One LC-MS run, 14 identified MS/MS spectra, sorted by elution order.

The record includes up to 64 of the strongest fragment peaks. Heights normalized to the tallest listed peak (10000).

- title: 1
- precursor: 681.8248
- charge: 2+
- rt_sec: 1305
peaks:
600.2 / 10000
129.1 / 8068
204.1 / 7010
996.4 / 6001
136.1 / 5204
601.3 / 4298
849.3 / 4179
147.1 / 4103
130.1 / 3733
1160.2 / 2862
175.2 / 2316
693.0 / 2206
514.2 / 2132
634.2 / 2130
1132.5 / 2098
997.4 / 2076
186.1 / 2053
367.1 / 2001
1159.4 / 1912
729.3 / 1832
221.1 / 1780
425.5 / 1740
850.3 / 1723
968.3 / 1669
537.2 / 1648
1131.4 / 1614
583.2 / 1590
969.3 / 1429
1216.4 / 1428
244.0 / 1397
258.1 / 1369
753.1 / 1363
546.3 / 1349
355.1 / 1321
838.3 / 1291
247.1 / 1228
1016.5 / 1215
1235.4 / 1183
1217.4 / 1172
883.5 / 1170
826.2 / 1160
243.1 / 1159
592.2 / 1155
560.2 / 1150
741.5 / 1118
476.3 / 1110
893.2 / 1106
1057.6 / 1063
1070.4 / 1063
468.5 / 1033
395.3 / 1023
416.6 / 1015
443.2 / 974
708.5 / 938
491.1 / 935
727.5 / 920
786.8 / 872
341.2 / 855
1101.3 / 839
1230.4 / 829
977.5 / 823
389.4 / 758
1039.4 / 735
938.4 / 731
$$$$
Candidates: {"ASFRGDTNFYGK": 0.99}
Modifications: none
Backbone bonds with an ion: 5 of 11
Order taken from the database: A1-D6, T7-N8
Fragment ions: y1 147.1, y2 204.1, y3 367.1, y4 514.2, y6 729.3, b6 634.2, b8 849.3, b9 996.4, b10 1159.4, b11 1216.4, y1-H2O 129.1, y2-H2O 186.1, y7-H2O 826.2, y9-H2O 1039.4, a5 491.1, a9 968.3, immonium Y 136.1, b8 isotope 850.3, b9 isotope 997.4, b11 isotope 1217.4

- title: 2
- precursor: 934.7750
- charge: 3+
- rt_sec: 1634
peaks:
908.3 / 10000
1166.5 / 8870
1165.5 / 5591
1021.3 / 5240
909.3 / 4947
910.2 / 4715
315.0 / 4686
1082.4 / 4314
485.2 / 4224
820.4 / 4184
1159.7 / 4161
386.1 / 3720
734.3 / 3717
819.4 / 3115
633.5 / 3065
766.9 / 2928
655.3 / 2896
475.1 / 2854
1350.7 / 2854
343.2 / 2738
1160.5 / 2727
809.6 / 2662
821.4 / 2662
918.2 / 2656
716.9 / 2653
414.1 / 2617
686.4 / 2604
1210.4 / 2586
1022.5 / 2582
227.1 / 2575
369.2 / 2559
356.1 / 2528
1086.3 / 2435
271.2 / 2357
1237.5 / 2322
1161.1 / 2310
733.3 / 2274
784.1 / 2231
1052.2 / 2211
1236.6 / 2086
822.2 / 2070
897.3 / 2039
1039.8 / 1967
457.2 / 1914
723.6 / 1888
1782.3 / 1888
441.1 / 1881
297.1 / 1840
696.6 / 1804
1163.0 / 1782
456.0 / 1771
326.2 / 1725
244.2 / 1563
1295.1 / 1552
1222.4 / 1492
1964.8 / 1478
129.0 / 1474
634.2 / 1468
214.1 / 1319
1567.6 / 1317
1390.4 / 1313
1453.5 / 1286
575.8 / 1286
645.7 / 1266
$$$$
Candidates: {"VNEAAPEKPQDDSANAGSISSTSASVNR": 0.90}
Modifications: none
Backbone bonds with an ion: 13 of 27
Order taken from the database: V1-N2, P6-E7, K8-A14, G17-S18, S23-A24, S25-R28
Fragment ions: y4 475.1, y6 633.5, y7 734.3, y9 908.3, y10 1021.3, y12 1165.5, y13 1236.6, y14 1350.7, y23++ 1159.7, y26++ 1295.1, b2 214.1, b3 343.2, b4 414.1, b5 485.2, b7++ 356.1, b15++ 784.1, b16++ 819.4, y2-H2O 271.2, b3-NH3 326.2, b20-NH3 1964.8, a3 315.0, a4 386.1, y4-H2O or a5 457.2, y9 isotope 909.3, y10 isotope 1022.5

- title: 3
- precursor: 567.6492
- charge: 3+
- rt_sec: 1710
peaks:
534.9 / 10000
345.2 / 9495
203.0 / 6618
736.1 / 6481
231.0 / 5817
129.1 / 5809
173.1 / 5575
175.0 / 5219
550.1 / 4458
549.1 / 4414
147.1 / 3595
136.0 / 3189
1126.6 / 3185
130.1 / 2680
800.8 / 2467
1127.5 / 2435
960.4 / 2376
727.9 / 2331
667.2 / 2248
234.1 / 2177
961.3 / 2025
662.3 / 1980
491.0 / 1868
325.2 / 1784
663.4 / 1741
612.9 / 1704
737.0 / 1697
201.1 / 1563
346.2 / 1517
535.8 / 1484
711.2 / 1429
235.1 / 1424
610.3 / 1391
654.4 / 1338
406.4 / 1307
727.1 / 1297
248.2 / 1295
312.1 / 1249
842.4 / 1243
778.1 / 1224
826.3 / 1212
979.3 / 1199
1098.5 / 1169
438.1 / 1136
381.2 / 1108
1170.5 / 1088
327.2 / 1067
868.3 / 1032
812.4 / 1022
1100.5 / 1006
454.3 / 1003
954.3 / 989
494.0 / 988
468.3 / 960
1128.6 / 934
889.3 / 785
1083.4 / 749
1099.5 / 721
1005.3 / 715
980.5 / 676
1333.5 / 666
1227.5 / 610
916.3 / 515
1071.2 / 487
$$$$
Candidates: {"TEFNLRKPEAAVPTK": 0.99}
Modifications: none
Backbone bonds with an ion: 10 of 14
Order taken from the database: N4-L5, E9-V12
Fragment ions: y1 147.1, y2 248.2, y3 345.2, y3++ 173.1, y8 812.4, y10++ 549.1, y12++ 662.3, y13++ 736.1, y13+++ 491.0, y14++ 800.8, b2 231.0, b6++ 381.2, b7 889.3, b8++ 494.0, b14++ 778.1, y1-H2O 129.1, y3-H2O 327.2, a2 203.0, y13-H2O++ or b13++ 727.1

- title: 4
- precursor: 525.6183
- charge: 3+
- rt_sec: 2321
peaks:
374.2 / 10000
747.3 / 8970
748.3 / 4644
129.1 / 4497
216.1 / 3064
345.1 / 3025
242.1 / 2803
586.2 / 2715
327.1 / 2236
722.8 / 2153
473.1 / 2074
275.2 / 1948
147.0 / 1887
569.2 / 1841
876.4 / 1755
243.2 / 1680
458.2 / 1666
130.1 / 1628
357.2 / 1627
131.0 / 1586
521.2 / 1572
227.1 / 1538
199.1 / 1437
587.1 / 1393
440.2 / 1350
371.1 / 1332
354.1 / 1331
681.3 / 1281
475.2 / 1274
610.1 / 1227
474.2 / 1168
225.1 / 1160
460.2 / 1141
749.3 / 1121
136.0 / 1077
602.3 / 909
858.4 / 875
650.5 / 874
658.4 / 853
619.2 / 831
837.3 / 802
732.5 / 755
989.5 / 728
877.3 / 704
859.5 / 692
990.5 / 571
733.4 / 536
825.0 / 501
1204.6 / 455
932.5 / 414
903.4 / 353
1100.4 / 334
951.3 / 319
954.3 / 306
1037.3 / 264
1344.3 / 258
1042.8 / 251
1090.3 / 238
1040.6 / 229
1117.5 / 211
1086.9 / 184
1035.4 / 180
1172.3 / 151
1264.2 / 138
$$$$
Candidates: {"LQESQLEPEFVKK": 0.99}
Modifications: none
Backbone bonds with an ion: 10 of 12
Order taken from the database: L1-Q2, P8-E9
Fragment ions: y1 147.0, y2 275.2, y3 374.2, y4 521.2, y6 747.3, y7 876.4, y8 989.5, y9 1117.5, y10 1204.6, b2 242.1, b3 371.1, b4 458.2, b5 586.2, y1-H2O 129.1, y3-NH3 357.2, y7-H2O 858.4, y11-H2O++ 658.4, b2-NH3 225.1, b3-NH3 354.1, b4-H2O 440.2, b5-NH3 569.2, b6-H2O 681.3, b9-NH3 1037.3, y5 or b11++ 650.5, y12-NH3++ or y12-H2O++ 722.8, b5 isotope 587.1, y6 isotope 748.3, y7 isotope 877.3, y8 isotope 990.5

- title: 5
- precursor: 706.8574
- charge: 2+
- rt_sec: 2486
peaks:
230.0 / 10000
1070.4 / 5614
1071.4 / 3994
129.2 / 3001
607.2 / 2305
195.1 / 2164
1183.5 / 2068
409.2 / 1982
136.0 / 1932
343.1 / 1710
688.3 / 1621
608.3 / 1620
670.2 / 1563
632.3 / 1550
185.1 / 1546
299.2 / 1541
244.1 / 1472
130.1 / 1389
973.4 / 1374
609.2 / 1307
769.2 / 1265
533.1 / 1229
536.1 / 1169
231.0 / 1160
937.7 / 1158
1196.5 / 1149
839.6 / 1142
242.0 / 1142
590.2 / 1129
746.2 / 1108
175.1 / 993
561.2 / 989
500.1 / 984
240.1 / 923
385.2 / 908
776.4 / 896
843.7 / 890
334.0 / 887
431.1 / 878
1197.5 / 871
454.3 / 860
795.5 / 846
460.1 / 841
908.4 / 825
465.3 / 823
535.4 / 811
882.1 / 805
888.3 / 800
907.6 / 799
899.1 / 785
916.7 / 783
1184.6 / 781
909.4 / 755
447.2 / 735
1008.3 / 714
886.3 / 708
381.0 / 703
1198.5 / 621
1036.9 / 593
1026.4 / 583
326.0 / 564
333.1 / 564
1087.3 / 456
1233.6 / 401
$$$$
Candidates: {"TQLPSNYAVYEK": 0.90}
Modifications: none
Backbone bonds with an ion: 5 of 11
Order taken from the database: T1-Q2, N6-Y7, A8-K12
Fragment ions: y5 609.2, y7 886.3, y8 973.4, y9 1070.4, y10 1183.5, b2 230.0, b3 343.1, b3-NH3 326.0, immonium Y 136.0, y9 isotope 1071.4, y10 isotope 1184.6

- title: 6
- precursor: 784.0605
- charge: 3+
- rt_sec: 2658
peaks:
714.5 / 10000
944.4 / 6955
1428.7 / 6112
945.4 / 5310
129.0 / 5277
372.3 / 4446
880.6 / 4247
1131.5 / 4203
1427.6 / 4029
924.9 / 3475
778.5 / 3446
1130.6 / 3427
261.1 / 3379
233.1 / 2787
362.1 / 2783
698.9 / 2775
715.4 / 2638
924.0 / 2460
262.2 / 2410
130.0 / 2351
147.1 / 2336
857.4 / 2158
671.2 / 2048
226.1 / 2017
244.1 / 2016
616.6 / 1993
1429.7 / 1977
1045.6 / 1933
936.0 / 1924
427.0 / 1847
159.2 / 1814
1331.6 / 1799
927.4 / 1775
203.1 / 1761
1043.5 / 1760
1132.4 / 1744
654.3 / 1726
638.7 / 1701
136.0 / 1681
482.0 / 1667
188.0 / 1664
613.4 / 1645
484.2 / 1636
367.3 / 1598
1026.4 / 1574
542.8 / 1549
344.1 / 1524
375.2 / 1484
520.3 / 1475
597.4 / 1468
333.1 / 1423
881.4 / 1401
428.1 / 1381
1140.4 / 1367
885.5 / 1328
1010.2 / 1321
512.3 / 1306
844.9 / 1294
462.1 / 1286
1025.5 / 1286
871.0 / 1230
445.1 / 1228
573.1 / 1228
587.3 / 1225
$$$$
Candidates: {"METTQGFGAPSISVSTQQQPKK": 0.99}
Modifications: none
Backbone bonds with an ion: 11 of 21
Order taken from the database: M1-E2, T4-Q5, G6-F7, G8-A9, P10-I12, T16-Q19, P20-K21
Fragment ions: y1 147.1, y3 372.3, y7 857.4, y8 944.4, y9 1043.5, y10 1130.6, y13 1427.6, y13++ 714.5, y15++ 778.5, y17++ 880.6, y17+++ 587.3, y20++ 1045.6, b2 261.1, b3 362.1, b13++ 654.3, y1-H2O 129.0, y8-NH3 927.4, y9-H2O 1025.5, y11-H2O++ 613.4, b3-H2O 344.1, b4-H2O 445.1, b5-H2O 573.1, a2 233.1, y8 isotope 945.4

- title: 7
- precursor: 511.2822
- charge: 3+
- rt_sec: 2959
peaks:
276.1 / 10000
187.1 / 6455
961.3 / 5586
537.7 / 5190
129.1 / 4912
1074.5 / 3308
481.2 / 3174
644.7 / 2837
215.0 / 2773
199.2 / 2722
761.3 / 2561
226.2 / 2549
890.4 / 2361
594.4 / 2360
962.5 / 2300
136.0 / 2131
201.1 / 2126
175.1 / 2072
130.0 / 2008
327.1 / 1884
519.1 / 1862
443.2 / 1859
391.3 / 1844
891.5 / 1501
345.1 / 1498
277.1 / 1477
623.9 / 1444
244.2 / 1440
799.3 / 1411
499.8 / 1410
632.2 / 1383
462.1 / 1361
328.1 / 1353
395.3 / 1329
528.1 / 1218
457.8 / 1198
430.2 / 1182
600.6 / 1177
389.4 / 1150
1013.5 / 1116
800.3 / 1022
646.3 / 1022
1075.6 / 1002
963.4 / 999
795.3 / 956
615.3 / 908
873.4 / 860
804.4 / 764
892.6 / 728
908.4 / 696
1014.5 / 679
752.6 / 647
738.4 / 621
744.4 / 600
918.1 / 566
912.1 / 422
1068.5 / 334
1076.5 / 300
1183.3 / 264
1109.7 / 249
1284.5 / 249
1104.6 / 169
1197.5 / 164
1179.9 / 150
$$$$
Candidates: {"GSVTIIAEEIKDTR": 0.99}
Modifications: none
Backbone bonds with an ion: 12 of 13
Order taken from the database: S2-V3
Fragment ions: y1 175.1, y2 276.1, y3 391.3, y4 519.1, y5 632.2, y6 761.3, y7 890.4, y8 961.3, y8++ 481.2, y9 1074.5, y9++ 537.7, y10++ 594.4, y11++ 644.7, y13++ 738.4, b3 244.2, b4 345.1, b10 1013.5, y5-NH3 615.3, y6-NH3 744.4, y7-NH3 873.4, b3-H2O 226.2, b4-H2O 327.1, a5 or y11+++ 430.2, y7 isotope 891.5, y8 isotope 962.5, b10 isotope 1014.5, y9 isotope 1075.6

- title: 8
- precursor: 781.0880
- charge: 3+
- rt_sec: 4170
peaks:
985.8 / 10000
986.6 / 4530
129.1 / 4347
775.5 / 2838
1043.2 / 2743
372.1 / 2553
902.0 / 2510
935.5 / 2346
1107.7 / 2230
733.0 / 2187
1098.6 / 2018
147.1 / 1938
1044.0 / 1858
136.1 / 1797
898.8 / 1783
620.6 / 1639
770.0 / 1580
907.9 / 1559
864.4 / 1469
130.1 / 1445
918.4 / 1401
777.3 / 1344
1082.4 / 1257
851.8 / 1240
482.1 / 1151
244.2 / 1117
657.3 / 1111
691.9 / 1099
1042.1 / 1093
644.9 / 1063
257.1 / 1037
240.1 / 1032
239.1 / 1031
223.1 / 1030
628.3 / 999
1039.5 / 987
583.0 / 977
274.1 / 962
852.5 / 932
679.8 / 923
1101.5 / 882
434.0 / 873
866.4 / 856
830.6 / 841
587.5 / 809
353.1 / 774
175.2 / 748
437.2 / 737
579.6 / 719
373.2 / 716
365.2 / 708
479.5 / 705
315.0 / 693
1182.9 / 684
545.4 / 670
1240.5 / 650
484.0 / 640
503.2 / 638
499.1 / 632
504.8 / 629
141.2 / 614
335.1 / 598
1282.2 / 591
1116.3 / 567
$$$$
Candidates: {"KQDPASFVLDTPREVINGNIK": 0.90}
Modifications: none
Backbone bonds with an ion: 7 of 20
Order taken from the database: K1-Q2, P4-A5, S6-V8, L9-D10, T11-I16, N17-I20
Fragment ions: y1 147.1, y5 545.4, y11 1240.5, y16++ 902.0, y18++ 985.8, y19++ 1043.2, b2 257.1, b3 372.1, b8++ 437.2, b10 1101.5, b16++ 898.8, b2-H2O 239.1, b2-NH3 240.1, y1-H2O or b2++ 129.1, b3 isotope 373.2

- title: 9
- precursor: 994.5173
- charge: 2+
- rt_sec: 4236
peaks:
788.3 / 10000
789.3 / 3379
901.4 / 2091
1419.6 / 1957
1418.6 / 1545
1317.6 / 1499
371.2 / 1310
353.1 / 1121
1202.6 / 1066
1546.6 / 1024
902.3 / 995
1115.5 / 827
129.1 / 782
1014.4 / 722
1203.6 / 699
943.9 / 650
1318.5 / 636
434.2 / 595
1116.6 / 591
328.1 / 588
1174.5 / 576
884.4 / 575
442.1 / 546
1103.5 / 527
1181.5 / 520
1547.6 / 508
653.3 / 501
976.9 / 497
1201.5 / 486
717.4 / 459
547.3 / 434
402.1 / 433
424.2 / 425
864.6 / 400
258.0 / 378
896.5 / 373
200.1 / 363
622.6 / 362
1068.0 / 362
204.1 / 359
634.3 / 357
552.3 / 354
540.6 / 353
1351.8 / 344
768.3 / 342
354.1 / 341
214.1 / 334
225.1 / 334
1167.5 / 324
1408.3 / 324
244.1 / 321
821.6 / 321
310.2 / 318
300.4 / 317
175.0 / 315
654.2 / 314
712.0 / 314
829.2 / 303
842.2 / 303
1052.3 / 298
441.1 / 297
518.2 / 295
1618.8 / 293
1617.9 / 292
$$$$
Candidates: {"ELQAQTDSTLLPGSLSATR": 0.99}
Modifications: none
Backbone bonds with an ion: 13 of 18
Order taken from the database: E1-Q3, P12-G13, S16-T18
Fragment ions: y1 175.0, y4 434.2, y5 547.3, y6 634.3, y8 788.3, y9 901.4, y10 1014.4, y11 1115.5, y12 1202.6, y13 1317.6, y14 1418.6, y15 1546.6, b3 371.2, b4 442.1, y2-H2O 258.0, y9-NH3 884.4, b2-H2O 225.1, b3-H2O 353.1, b4-H2O 424.2, b5-H2O 552.3, b6-H2O 653.3, b7-H2O 768.3, y8 isotope 789.3, y9 isotope 902.3, y11 isotope 1116.6, y12 isotope 1203.6, y13 isotope 1318.5, y15 isotope 1547.6

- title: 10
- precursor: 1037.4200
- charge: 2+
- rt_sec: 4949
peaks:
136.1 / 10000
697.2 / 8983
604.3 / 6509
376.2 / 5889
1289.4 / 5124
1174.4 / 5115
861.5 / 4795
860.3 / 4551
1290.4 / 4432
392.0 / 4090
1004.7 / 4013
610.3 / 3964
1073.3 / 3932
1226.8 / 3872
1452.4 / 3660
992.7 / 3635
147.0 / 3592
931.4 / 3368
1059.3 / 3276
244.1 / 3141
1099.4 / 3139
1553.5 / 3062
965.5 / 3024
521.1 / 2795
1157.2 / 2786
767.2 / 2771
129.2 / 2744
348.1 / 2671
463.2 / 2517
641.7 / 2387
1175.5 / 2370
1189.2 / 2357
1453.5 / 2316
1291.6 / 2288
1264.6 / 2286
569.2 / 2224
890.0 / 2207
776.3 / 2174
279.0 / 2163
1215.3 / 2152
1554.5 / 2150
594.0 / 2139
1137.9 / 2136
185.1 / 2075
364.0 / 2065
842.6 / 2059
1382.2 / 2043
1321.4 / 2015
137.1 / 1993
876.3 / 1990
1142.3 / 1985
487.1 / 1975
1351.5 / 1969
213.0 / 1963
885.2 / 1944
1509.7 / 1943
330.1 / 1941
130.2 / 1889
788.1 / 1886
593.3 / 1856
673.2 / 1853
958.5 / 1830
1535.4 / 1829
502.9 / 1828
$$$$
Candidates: {"[Acetyl]-ADYETYDDQAYSSFGGSR": 0.99}
Modifications: acetylation on the N-terminus
Backbone bonds with an ion: 11 of 17
Order taken from the database: A1-Y3, S13-F14, G15-R18
Fragment ions: y4 376.2, y6 610.3, y7 697.2, y8 860.3, y9 931.4, y10 1059.3, y11 1174.4, y12 1289.4, y13 1452.4, y14 1553.5, b3 392.0, b4 521.1, y6-NH3 593.3, b4-H2O 502.9, b6-H2O 767.2, a3 364.0, a5 594.0, immonium Y 136.1, y11 isotope 1175.5, y12 isotope 1290.4, y13 isotope 1453.5, y14 isotope 1554.5

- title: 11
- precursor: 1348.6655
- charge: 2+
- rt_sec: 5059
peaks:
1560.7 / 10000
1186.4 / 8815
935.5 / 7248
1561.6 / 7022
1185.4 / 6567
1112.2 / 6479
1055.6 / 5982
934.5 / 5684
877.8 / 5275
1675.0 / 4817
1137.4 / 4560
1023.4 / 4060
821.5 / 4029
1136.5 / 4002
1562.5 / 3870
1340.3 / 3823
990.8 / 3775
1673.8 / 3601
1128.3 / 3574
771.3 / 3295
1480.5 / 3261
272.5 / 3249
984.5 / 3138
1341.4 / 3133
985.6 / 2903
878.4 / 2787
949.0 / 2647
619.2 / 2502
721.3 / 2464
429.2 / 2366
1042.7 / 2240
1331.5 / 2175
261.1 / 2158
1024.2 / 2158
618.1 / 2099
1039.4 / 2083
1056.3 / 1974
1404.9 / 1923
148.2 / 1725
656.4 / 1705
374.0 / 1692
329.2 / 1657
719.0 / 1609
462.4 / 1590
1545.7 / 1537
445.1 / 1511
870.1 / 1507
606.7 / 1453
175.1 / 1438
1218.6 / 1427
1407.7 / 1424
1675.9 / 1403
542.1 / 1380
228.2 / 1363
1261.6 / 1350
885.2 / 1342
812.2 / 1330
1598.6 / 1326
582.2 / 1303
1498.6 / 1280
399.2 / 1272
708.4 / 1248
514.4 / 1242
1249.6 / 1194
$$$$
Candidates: {"AQEIAMQNHLPCVYLVDSGGANLPR": 0.90}
Modifications: none
Backbone bonds with an ion: 9 of 24
Order taken from the database: A1-Q2, A5-H9, P11-V13, L15-D17, S18-P24
Fragment ions: y1 175.1, y8 771.3, y12 1261.6, y15 1560.7, y16 1673.8, y21++ 1128.3, y23++ 1249.6, b3 329.2, b9 1023.4, b10 1136.5, b14 1598.6, a13 1407.7, b9 isotope 1024.2, y15 isotope 1561.6

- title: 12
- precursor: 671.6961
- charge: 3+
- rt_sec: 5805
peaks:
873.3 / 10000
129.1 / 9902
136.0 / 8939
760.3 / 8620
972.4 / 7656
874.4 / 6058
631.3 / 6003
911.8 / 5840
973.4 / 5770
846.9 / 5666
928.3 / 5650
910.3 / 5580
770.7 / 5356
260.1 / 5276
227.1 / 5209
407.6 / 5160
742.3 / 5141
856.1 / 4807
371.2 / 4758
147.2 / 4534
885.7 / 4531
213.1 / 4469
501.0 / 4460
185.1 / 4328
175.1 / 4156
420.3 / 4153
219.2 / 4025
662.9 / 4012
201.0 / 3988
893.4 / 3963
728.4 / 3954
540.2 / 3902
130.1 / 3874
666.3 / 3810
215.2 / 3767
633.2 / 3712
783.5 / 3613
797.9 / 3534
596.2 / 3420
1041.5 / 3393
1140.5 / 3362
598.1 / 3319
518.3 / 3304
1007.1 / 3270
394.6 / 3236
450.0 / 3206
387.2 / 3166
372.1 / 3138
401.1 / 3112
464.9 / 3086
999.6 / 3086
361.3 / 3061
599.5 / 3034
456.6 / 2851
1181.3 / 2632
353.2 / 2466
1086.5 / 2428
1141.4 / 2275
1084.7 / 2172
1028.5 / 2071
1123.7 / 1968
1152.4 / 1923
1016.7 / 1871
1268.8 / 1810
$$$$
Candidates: {"EKQQEVDALVLELEELK": 0.95}
Modifications: none
Backbone bonds with an ion: 7 of 16
Order taken from the database: E1-V6, D7-A8, L13-E15, L16-K17
Fragment ions: y2 260.1, y5 631.3, y6 760.3, y7 873.3, y8 972.4, b6 742.3, b8 928.3, b8++ 464.9, b9 1041.5, b10 1140.5, y7 isotope 874.4, y8 isotope 973.4, b10 isotope 1141.4

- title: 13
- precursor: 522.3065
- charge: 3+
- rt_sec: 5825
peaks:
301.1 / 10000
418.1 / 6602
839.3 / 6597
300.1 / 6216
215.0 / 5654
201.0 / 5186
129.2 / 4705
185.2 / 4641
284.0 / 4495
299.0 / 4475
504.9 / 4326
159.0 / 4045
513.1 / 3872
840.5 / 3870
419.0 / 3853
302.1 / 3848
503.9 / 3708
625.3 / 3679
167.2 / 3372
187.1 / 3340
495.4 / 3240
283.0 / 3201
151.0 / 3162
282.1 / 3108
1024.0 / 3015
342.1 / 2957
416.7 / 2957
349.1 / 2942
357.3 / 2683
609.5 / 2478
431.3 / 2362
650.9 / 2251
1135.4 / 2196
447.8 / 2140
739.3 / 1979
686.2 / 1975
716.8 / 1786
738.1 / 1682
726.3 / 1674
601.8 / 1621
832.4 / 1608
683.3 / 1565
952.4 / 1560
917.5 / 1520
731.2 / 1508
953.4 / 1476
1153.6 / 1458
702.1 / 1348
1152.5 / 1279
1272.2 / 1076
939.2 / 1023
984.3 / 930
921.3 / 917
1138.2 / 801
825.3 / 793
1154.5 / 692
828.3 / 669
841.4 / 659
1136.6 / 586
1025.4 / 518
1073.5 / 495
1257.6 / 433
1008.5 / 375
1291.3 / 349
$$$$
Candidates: {"ISVLEALTLLNNHK": 0.99}
Modifications: none
Backbone bonds with an ion: 8 of 13
Order taken from the database: I1-S2, T8-L9, L10-N12, H13-K14
Fragment ions: y2 284.0, y5 625.3, y7 839.3, y8 952.4, y9+++ 342.1, y10 1152.5, y12++ 683.3, b2 201.0, b3 300.1, b3-H2O 282.1, b7 or y13++ 726.3

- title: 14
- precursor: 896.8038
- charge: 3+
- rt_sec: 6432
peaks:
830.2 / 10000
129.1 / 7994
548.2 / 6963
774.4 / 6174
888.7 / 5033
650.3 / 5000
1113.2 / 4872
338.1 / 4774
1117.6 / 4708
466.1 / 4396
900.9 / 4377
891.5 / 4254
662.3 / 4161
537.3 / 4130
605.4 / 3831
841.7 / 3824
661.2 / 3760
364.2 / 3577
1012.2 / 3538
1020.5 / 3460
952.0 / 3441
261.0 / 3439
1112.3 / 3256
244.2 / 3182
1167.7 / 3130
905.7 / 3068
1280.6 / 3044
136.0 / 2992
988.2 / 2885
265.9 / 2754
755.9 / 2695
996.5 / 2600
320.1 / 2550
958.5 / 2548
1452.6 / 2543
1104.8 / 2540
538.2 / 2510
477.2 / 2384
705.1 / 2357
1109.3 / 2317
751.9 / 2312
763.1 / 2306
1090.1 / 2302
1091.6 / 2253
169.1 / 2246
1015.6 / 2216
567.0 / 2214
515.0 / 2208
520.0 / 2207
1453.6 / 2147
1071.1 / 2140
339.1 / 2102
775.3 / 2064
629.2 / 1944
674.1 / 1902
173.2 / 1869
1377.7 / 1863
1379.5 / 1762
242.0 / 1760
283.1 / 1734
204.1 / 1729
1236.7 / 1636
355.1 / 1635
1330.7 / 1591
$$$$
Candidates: {"SLHQAILDETKGDYETILIALCGGK": 0.99}
Modifications: none
Backbone bonds with an ion: 17 of 24
Order taken from the database: S1-L2, L7-D8, T10-K11, G12-D13, E15-I17, G24-K25
Fragment ions: y2 204.1, y3 261.0, y4 364.2, y5 477.2, y6 548.2, y7 661.2, y8 774.4, y11 1117.6, y12 1280.6, y14 1452.6, y16++ 841.7, y17++ 905.7, y21++ 1112.3, y23+++ 830.2, b3 338.1, b4 466.1, b5 537.3, b6 650.3, b11 1236.7, b13++ 705.1, b19++ 1071.1, y1-H2O 129.1, y13-H2O 1377.7, b3-H2O 320.1, immonium Y 136.0, y8 isotope 775.3, y14 isotope 1453.6

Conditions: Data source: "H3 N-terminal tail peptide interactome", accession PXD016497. Taxonomy: Xenopus laevis. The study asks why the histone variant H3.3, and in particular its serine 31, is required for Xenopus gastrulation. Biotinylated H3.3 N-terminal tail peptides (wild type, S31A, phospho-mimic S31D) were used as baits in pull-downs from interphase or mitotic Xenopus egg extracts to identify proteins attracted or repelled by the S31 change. Digest: trypsin. Setup: Orbitrap Fusion, HCD. The fragment scans are low resolution (about ±0.5 m/z).